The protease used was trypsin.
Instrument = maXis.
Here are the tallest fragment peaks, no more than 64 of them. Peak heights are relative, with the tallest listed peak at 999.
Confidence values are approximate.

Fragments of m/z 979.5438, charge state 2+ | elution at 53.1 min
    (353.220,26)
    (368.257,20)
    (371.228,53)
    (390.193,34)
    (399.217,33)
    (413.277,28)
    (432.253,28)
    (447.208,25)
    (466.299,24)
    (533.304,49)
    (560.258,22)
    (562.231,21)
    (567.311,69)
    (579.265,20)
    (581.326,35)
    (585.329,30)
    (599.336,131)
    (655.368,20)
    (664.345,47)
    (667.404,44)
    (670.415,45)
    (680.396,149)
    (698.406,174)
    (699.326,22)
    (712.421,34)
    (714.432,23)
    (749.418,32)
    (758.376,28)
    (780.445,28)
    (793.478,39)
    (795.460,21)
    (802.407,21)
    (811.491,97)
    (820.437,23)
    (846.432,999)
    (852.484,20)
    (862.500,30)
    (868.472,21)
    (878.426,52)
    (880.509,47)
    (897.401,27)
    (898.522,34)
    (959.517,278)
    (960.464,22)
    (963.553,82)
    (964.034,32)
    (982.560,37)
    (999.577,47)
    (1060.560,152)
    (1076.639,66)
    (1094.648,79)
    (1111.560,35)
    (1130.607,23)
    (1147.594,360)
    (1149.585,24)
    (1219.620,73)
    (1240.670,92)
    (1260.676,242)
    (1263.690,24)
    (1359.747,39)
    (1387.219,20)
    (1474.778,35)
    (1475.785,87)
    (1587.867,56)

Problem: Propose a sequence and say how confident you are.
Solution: LSVALDVLSTLPSETSLGR (0.99)

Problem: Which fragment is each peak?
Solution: b4-H2O 353.22; b4 371.23; y4 432.25; b5-H2O 466.30; y5 533.30; b6-H2O 581.33; b6 599.34; a7 670.42; b7-H2O 680.40; b7 698.41; b8-H2O 793.48; b8 811.49; y8 846.43; b9-H2O 880.51; b9 898.52; y9 959.52; b10 999.58; y10 1060.56; b11-H2O 1094.65; y11 1147.59; y12 1260.68; y13 1359.75; y14 1474.78; y15 1587.87

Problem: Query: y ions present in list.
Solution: y4, y5, y8, y9, y10, y11, y12, y13, y14 and y15.